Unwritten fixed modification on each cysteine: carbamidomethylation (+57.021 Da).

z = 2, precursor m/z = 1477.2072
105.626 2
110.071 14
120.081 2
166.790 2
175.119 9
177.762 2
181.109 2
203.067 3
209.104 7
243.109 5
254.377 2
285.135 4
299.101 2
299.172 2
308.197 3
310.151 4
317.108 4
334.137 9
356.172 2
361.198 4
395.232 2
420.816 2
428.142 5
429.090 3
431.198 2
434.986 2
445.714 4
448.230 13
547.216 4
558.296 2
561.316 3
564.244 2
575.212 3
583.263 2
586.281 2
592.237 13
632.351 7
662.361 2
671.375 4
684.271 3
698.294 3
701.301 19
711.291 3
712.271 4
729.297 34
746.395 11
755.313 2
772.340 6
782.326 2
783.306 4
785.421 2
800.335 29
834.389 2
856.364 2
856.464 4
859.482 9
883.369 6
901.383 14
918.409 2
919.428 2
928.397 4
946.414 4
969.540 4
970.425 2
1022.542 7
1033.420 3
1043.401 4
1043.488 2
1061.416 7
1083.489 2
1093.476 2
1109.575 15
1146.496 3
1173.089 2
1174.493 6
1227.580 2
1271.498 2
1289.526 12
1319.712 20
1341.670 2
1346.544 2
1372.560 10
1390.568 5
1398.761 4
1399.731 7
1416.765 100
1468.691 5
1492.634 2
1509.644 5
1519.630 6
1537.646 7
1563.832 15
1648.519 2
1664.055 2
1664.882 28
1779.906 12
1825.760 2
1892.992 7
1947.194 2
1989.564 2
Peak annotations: y1 +R 175.119, y2 +W 361.198, y3 +S 448.230, y4 +I 561.316, y5 +A 632.351, y6 +N 746.395, y7 +L 859.482, y8 +Y 1022.542, y9 +S 1109.575, y11 +PI 1319.712, y12 +P 1416.765, y13 +F 1563.832, y14 +T 1664.882, y15 +D 1779.906, y16 +L 1892.992, b2 +DS 203.067, b3 +N 317.108, b5 +QF 592.237, b6 +H 729.297, b7 +A 800.335, b8 +T 901.383, b9 +C 1061.416, b10 +L 1174.493, b11 +D 1289.526, b12 +T 1390.568, b13 +F 1537.646, y12-H2O 1398.761, y12-NH3 1399.731, b3-H2O 299.101, b4-NH3 428.142, b5-NH3 575.212, b6-H2O 711.291, b6-NH3 712.271, b7-H2O 782.326, b7-NH3 783.306, b8-H2O 883.369, b9-H2O 1043.401, b12-H2O 1372.560, b13-H2O 1519.630, a5 564.244, a6 701.301, a7 772.340, a9 1033.420, a10 1146.496, a13 1509.644, prec-NH3(2+) 1468.691, HA-CO internal 181.109, HA internal 209.104, NQ internal 243.109, FH internal 285.135, LNA internal 299.172, PPI internal 308.197, HAT internal 310.151, FHA internal 356.172, PPIS internal 395.232, PPISY internal 558.296, PPISYL internal 671.375, immonium H 110.071, immonium F 120.081
Assignment: DSNQFHATCLDTFPPISYLNAISWR, probability 99%
Modified residues: only the fixed ones; Precursor mass error: +4.5 ppm; Bond coverage: 21 of 24; Taxon: Homo sapiens; Precursor neutral mass: 2952.400 Da

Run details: The sample derives from Homo sapiens. The sample: clinical group: histologically normal; time: fetal; material: testis; extract: SDS-PAGE gel protein fractionation; method: gel fractionation, LTQ Orbitrap Velos; fraction: 13. Peptides were produced with trypsin as the protease. Fragmentation | HCD.